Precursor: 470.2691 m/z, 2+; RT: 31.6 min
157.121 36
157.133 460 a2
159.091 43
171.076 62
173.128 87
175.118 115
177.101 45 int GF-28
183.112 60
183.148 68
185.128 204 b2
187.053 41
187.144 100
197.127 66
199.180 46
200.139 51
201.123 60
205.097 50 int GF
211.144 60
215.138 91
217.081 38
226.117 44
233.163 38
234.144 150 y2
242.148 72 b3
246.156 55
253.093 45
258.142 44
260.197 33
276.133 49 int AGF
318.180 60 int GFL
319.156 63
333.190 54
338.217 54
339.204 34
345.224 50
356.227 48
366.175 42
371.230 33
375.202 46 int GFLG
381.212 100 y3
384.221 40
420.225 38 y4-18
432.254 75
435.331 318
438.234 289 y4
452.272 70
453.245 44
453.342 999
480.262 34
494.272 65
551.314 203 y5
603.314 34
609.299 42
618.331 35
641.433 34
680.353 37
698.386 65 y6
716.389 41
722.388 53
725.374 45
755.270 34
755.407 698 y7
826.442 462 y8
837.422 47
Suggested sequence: LAGFLGFSK (0.99)
Modified residues: none
Error: +1.2 ppm
Intensity explained: 45%
Backbone bonds with an ion: 7 of 8
Precursor neutral mass: 938.524 Da
Stretches of unproven order: S8-K9

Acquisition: This sample is of Nicotiana benthamiana origin. Agroinfiltrated leaves; biotin-labelled proteins enriched on streptavidin beads, or GFP-fusions immunoprecipitated with anti-GFP nanobody beads; on-bead or S-trap trypsin digestion; C18 nanoLC, Q Exactive Plus positive mode, top-10 DDA. The sample: material: leaf; treatment: biotin labelling; extract: streptavidin enrichment of biotinylated proteins. Enzyme used for proteolysis: trypsin. The spectra were recorded with HCD fragmentation.